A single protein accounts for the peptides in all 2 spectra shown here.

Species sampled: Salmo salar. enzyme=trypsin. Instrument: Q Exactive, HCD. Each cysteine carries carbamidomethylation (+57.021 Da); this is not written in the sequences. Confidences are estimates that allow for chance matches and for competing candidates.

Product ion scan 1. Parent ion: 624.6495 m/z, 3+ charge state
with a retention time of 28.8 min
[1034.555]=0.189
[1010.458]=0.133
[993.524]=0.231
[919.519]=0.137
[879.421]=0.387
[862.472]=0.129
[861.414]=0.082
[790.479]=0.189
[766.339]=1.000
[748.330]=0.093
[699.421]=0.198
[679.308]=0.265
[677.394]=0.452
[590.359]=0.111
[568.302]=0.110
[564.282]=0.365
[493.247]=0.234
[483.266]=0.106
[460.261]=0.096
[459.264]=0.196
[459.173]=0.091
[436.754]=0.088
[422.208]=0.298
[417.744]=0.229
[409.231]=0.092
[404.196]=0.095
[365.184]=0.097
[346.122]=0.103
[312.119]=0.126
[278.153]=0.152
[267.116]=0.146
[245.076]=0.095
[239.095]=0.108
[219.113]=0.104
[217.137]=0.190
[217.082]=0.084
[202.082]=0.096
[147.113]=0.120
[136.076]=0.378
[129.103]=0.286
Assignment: SNKKGALYMISDAAGSMK 0.99
Explained peaks:
y(1)-H2O: 129.10
immonium Y: 136.08
y(1): 147.11
b(2): 202.08
y(2): 278.15
y(3): 365.18
y(4)-H2O: 404.20
y(4): 422.21
y(5): 493.25
y(6): 564.28
y(7): 679.31
b(7): 699.42
y(8)-H2O: 748.33
y(8): 766.34
y(9)-H2O: 861.41
b(8): 862.47
y(9): 879.42
b(9): 993.52
y(10): 1010.46

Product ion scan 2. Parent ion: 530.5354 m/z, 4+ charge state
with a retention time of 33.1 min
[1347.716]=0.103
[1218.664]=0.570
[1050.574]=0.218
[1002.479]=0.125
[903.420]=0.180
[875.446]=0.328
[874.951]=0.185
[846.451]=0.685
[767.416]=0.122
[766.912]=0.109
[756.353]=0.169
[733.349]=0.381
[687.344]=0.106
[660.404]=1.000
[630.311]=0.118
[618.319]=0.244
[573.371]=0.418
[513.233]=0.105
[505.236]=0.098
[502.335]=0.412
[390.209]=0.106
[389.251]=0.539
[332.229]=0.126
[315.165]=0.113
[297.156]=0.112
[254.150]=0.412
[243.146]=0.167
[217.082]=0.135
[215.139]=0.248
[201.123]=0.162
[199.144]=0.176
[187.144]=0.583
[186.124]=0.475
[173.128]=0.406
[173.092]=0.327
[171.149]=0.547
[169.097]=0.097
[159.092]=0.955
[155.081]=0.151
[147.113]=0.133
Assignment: ATVVSEGKEPAGFWSALGGKK 0.99
Explained peaks:
y(1): 147.11
b(2)-H2O: 155.08
immonium W: 159.09
internal PA: 169.10
internal VV-CO: 171.15
b(2): 173.09
internal TV-CO: 173.13
internal GK: 186.12
internal VV: 199.14
internal TV: 201.12
internal SE: 217.08
internal GGK: 243.15
b(3)-H2O: 254.15
internal EGK-H2O: 297.16
internal EGK: 315.17
y(3): 332.23
y(4): 389.25
y(5): 502.34
y(6): 573.37
y(7): 660.40
y(15)^2+: 766.91
y(15)^2+ isotope: 767.42
y(17)^2+: 874.95
y(17)^2+ isotope: 875.45
y(10): 1050.57
y(12): 1218.66
y(13): 1347.72

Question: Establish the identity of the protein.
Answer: Gelsolin (LOC106584171, A0A1S3PAL0).

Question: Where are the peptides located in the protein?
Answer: SNKKGALYMISDAAGSMK (237-254), ATVVSEGKEPAGFWSALGGKK (573-593).

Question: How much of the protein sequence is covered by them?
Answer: A total of 39 of 720 residues (5%).